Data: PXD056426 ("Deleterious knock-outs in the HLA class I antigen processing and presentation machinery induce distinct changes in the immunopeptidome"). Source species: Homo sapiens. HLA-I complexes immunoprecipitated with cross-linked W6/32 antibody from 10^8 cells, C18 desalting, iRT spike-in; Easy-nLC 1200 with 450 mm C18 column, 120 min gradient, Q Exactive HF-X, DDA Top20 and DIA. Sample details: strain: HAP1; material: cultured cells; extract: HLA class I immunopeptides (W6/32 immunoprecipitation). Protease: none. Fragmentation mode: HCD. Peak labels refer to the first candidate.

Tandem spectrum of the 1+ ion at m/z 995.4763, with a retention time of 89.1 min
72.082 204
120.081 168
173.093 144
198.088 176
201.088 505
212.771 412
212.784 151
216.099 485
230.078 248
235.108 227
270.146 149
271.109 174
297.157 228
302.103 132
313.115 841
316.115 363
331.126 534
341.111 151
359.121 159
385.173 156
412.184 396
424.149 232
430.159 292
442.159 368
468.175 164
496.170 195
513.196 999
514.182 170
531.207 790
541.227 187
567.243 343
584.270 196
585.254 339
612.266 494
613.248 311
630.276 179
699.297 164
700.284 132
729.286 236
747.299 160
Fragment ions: 201.088 b2 +AE | 316.115 b3 +D | 430.159 b4 +N | 531.207 b5 +T | 630.276 b6 +V | 513.196 b5-H2O | 514.182 b5-NH3 | 612.266 b6-H2O | 613.248 b6-NH3 | 699.297 b7-H2O | 700.284 b7-NH3 | 173.093 a2 | 198.088 internal NT-H2O | 216.099 internal NT | 230.078 internal DN | 235.108 internal SF | 313.115 internal DNT-H2O | 331.126 internal DNT | 341.111 internal EDN-H2O | 359.121 internal EDN | 72.082 imm. V | 120.081 imm. F
Ranked matches:
1. AEDNTVSFL	very strong
Molecular formula: C43H66N10O17 | Calculated mass: 994.4607 Da | Cleavages seen: 5 of 8 | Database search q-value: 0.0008 | Neutral mass: 994.469 Da